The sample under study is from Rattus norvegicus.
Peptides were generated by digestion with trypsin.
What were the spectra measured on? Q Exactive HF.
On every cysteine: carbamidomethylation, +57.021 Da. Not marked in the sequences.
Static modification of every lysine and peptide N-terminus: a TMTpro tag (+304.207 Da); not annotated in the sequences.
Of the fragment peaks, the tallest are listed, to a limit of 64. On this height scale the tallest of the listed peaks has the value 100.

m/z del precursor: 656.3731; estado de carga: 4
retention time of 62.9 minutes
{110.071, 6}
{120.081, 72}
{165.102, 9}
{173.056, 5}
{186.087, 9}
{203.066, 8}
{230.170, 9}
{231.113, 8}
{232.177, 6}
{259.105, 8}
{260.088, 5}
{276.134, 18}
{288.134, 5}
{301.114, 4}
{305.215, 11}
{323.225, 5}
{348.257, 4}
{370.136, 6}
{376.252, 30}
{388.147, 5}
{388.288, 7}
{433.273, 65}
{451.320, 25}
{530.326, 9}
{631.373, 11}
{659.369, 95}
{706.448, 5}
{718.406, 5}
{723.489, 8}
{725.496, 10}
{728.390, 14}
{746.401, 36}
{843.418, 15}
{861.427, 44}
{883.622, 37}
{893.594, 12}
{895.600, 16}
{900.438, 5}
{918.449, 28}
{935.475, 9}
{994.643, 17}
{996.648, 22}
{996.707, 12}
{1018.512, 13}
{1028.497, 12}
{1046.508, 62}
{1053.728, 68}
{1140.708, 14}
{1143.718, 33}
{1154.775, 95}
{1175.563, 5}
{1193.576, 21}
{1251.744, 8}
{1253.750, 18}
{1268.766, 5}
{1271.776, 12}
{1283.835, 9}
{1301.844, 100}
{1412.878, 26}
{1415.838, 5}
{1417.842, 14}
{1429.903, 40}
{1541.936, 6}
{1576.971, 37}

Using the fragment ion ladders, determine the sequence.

The neutral mass calculated from the precursor m/z 656.3731 and charge 4+ is 2621.463 Da.

y ions in order from the C-terminus, measured from water plus a proton (19.018):
y1 451.320: +432.302 = K(+304.21)
y2 883.622: +432.302 = K(+304.21)
y3 996.707: +113.085 = L/I
y4 1053.728: +57.021 = G
y5 1154.775: +101.047 = T
y6 1301.844: +147.069 = F
y7 1429.903: +128.059 = Q
y8 1576.971: +147.068 = F
MH+ exceeds the last y ion by 1045.50, corresponding to unidentified residues

Here is the b series, read from the N-terminus and starting from a proton (1.007):
b1 376.252: +375.245 = A with the terminal +304.21
b2 433.273: +57.021 = G
b3 530.326: +97.053 = P
b4 659.369: +129.043 = E
b5 746.401: +87.032 = S
b6 861.427: +115.026 = D
b7 918.449: +57.022 = G
b8 1046.508: +128.059 = Q
b9 1193.576: +147.068 = F

The spectrum is assigned to AGPESDGQFQFTGIKK, calculated mass 2621.463 Da. The ladders do not distinguish L from I.

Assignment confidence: very high, 99%
Fragment matches:
| m/z | ion |
|---|---|
| 1301.844 | y6 |
| 1154.775 | y5 |
| 659.369 | b4 |
| 120.081 | immonium F |
| 1053.728 | y4 |
| 433.273 | b2 |
| 1046.508 | b8 |
| 861.427 | b6 |
| 1429.903 | y7 |
| 883.622 | y2 |
| 1576.971 | y8 |
| 746.401 | b5 |
| 376.252 | b1 |
| 918.449 | b7 |
| 1412.878 | y7-NH3 |
| 451.320 | y1 |
| 1193.576 | b9 |
| 276.134 | int QF |
| 843.418 | b6-H2O |
| 728.390 | b5-H2O |
| 1018.512 | a8 |
| 1028.497 | b8-H2O |
| 996.707 | y3 |
| 631.373 | a4 |
| 305.215 | cleaved tag |
| 530.326 | b3 |
| 1283.835 | y6-H2O |
| 186.087 | int GQ |
| 203.066 | int SD |
| 706.448 | y7-H2O^2+ |
| 260.088 | int SDG |
| 1175.563 | b9-H2O |
| 718.406 | a5 |
| 173.056 | int DG |
| 388.147 | int SDGQ |
| 900.438 | b7-H2O |
| 301.114 | int DGQ |
| 348.257 | a1 |